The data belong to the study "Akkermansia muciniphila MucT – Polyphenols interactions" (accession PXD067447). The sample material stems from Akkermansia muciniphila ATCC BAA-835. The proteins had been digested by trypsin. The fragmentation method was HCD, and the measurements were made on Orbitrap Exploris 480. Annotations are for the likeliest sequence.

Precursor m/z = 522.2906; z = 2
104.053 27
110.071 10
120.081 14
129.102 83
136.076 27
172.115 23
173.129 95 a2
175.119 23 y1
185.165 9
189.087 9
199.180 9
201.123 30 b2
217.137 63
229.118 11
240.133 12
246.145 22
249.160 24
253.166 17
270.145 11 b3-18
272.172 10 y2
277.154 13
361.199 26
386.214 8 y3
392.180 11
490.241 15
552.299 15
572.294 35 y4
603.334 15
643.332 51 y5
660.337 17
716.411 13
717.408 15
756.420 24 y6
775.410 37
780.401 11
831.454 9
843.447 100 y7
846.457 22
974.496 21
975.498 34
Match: SISLAWNPR
Probability correct: 90%
Theoretical neutral mass: 1042.5560 Da | Error: +10.2 ppm | Share of listed intensity explained: 38% | Bond coverage: 7 of 8 | Protein's organism: Akkermansia muciniphila | Precursor neutral mass: 1042.567 Da | Order not shown by the fragments: S1-I2